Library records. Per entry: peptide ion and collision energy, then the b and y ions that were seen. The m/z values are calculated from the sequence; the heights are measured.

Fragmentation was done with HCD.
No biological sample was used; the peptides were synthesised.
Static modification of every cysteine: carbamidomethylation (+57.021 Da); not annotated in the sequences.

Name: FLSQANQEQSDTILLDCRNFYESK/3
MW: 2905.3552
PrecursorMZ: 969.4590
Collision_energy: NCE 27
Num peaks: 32
234.145 18 y2
261.160 45 b2
348.192 11 b3
363.187 6 y3
476.250 10 b4
526.251 5 y4
547.287 11 b5
552.251 17 y8^2+
609.764 10 y9^2+
661.330 8 b6
666.306 11 y10^2+
722.848 18 y11^2+
779.390 11 y12^2+
789.389 4 b7
829.914 13 y13^2+
887.427 11 y14^2+
918.432 8 b8
930.943 24 y15^2+
994.973 49 y16^2+
1059.494 63 y17^2+
1060.507 42 b18^2+
1103.494 15 y8
1123.523 36 y18^2+
1180.545 100 y19^2+
1216.063 92 y20^2+
1218.521 8 y9
1272.595 10 b21^2+
1280.093 15 y21^2+
1323.609 70 y22^2+
1331.605 6 y10
1444.689 10 y11
1557.773 4 y12

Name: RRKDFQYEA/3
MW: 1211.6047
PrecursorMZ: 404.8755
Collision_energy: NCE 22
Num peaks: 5
219.098 2 y2
278.669 2 b4^2+
416.233 17 b6^2+
497.764 61 b7^2+
562.286 100 b8^2+

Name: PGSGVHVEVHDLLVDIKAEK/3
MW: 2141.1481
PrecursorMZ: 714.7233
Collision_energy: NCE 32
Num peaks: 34
147.113 20 y1
155.081 11 b2
242.114 4 b3
276.155 3 y2
299.135 5 b4
347.193 13 y3
382.190 11 b8^2+
398.203 11 b5
475.287 11 y4
500.254 17 b10^2+
535.262 13 b6
557.767 100 b11^2+
588.372 22 y5
614.309 46 b12^2+
634.331 10 b7
640.864 15 y11^2+
670.852 31 b13^2+
690.398 9 y12^2+
703.398 23 y6
720.386 8 b14^2+
754.920 3 y13^2+
763.373 19 b8
777.899 27 b15^2+
802.467 33 y7
804.454 14 y14^2+
834.441 8 b16^2+
862.442 16 b9
872.983 12 y15^2+
915.551 25 y8
934.007 4 b18^2+
998.529 3 b19^2+
1023.055 8 y19^2+
1028.635 15 y9
1143.662 18 y10

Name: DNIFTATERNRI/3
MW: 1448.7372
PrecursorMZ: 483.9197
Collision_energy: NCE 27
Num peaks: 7
230.077 30 b2
343.161 4 b3
394.722 2 y6^2+
430.241 7 y7^2+
480.765 61 y8^2+
554.299 100 y9^2+
610.841 40 y10^2+

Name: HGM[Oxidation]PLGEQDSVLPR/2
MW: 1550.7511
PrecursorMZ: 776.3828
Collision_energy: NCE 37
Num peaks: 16
175.119 9 y1
195.088 66 b2
272.172 22 y2
342.123 18 b3
385.256 8 y3
484.324 5 y4
552.260 4 b5
571.356 57 y5
605.825 10 y11^2+
686.383 8 y6
814.442 17 y7
943.484 8 y8
1000.506 39 y9
1113.590 13 y10
1210.643 100 y11
1414.699 2 y13

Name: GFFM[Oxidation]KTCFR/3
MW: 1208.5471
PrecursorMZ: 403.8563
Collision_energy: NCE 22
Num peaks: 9
205.097 10 b2
322.187 1 y2
356.184 4 y5^2+
429.702 19 y6^2+
482.218 3 y3
503.236 100 y7^2+
576.770 1 y8^2+
583.266 6 y4
711.361 11 y5

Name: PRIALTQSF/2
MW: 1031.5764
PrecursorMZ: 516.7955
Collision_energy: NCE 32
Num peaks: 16
166.086 100 y1
219.645 2 b4^2+
253.118 78 y2
254.161 15 b2
276.187 6 b5^2+
326.711 10 b6^2+
367.245 5 b3
381.177 3 y3
390.740 9 b7^2+
434.256 7 b8^2+
438.282 31 b4
482.225 1 y4
551.366 78 b5
652.414 56 b6
780.473 89 b7
867.505 22 b8

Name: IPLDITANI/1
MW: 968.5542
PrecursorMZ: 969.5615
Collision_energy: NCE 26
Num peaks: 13
211.144 10 b2
246.145 5 y2
317.182 1 y3
324.228 4 b3
418.230 5 y4
439.255 100 b4
531.314 6 y5
552.339 76 b5
646.341 4 y6
653.387 44 b6
724.424 56 b7
838.467 53 b8
856.477 35 y8

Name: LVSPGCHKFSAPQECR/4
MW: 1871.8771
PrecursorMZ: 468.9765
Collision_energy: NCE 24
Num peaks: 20
213.160 17 b2
300.192 3 b3
335.150 6 y2
345.155 30 y5^2+
380.674 1 y6^2+
427.885 1 b12^3+
464.192 16 y3
492.887 4 y12^3+
525.238 25 y13^3+
554.249 100 y14^3+
561.772 1 y9^2+
587.272 11 y15^3+
592.251 8 y4
592.798 4 b11^2+
630.301 2 y10^2+
689.304 13 y5
710.316 1 y11^2+
738.827 4 y12^2+
787.354 6 y13^2+
847.373 1 y7

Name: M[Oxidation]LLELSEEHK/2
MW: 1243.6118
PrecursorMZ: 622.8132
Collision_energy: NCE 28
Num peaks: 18
147.113 10 y1
261.127 79 b2
284.172 21 y2
374.211 74 b3
413.214 9 y3
492.753 12 y8^2+
503.253 24 b4
542.257 9 y4
549.295 4 y9^2+
549.760 2 b9^2+
616.337 7 b5
629.289 51 y5
703.370 1 b6
742.373 53 y6
871.416 91 y7
961.455 3 b8
984.500 100 y8
1097.584 11 y9

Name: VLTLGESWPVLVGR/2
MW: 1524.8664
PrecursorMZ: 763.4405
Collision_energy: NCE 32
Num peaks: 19
175.119 6 y1
213.160 50 b2
232.140 31 y2
314.207 41 b3
331.209 15 y3
427.292 1 b4
444.293 14 y4
484.313 3 b5
543.361 4 y5
613.356 2 b6
640.414 100 y6
700.388 1 b7
826.493 31 y7
913.525 50 y8
1042.568 21 y9
1082.588 2 b10
1099.589 94 y10
1212.674 25 y11
1313.721 24 y12

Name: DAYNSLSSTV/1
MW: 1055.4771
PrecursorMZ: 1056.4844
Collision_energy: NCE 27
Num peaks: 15
187.071 3 b2
219.134 4 y2
306.166 4 y3
350.135 22 b3
393.198 8 y4
464.178 36 b4
506.282 14 y5
551.210 100 b5
593.314 16 y6
664.294 81 b6
707.357 9 y7
751.326 61 b7
838.358 13 b8
870.420 11 y8
939.405 8 b9